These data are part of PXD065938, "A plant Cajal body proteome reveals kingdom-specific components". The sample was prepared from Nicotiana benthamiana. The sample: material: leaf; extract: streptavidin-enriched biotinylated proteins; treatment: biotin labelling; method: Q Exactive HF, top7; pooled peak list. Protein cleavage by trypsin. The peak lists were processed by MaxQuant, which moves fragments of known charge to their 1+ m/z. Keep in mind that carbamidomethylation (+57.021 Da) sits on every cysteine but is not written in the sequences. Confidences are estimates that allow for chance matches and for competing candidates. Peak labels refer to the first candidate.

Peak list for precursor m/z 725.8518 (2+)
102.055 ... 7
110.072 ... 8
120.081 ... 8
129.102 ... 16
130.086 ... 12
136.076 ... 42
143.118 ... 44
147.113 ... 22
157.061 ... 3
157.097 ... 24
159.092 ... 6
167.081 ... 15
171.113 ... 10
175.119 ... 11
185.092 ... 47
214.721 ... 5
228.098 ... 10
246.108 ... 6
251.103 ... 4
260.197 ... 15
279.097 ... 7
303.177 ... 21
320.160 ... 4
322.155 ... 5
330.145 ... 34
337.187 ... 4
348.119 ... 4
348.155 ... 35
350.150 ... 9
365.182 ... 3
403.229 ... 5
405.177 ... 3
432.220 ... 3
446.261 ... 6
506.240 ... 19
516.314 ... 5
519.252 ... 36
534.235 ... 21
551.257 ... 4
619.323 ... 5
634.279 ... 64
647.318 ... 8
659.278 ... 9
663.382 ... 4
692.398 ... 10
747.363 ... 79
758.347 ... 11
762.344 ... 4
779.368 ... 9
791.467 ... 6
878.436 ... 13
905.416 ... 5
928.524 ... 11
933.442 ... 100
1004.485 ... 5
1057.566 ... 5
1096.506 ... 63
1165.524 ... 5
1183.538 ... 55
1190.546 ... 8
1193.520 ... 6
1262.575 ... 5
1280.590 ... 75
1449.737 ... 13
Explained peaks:
* 175.119 = y1 +R
* 303.177 = y2 +Q
* 432.220 = y3 +E
* 519.252 = y4 +S
* 634.279 = y5 +D
* 747.363 = y6 +I
* 933.442 = y7 +W
* 1096.506 = y8 +Y
* 1183.538 = y9 +S
* 1280.590 = y10 +P
* 171.113 = b2 +GI
* 365.182 = y6-H2O²⁺
* 1165.524 = y9-H2O
* 1262.575 = y10-H2O
* 337.187 = b4-H2O
* 143.118 = a2
* 157.097 = int. PS-CO
* 167.081 = int. PS-H2O
* 185.092 = int. PS
* 251.103 = int. SY
* 322.155 = int. YW-CO
* 330.145 = int. PSY-H2O
* 348.155 = int. PSY
* 350.150 = int. YW
* 534.235 = int. PSYW
* 647.318 = int. PSYWI
* 762.344 = int. PSYWID
* 102.055 = E immonium
* 136.076 = Y immonium
* 159.092 = W immonium
Possible peptides:
- GIPSYWIDSEQR	secure, 99%
Modifications: none
Monoisotopic mass: 1449.6888 Da
Mass error: +0.1 ppm
Explained intensity: 75%
Bond coverage: 10 of 11
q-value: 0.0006
Neutral mass: 1449.689 Da